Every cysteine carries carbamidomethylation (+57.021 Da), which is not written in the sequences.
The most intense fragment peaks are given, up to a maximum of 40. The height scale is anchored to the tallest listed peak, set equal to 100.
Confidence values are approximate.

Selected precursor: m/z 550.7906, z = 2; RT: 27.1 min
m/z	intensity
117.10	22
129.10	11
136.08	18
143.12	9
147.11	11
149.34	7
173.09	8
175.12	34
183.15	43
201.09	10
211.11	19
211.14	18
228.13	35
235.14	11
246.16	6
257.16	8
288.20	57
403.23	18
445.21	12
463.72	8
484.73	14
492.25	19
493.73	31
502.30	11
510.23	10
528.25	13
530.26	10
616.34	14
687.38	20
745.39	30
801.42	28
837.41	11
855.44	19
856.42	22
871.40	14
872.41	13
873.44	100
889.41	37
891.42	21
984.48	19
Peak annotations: y1 175.12; b2-NH3 211.11; b2 228.13; y2 288.20; y3 403.23; y8-H2O^2 492.25; y4 502.30; y5 616.34; y6 745.39; y7-H2O 855.44; y7-NH3 856.42; y7 873.44; y8-NH3 984.48
Best hit: VQQENVDLR
ID confidence: near certain, 99%
Modified residues: none
Elemental formula: C45H77N15O17
Monoisotopic mass: 1099.5622 Da
Mass error: +4.0 ppm
Bonds covered: 7 of 8
Neutral mass: 1099.567 Da
Stretches of unproven order: V1-Q2

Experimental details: enzyme=trypsin. Instrument for these spectra: Orbitrap Fusion Lumos.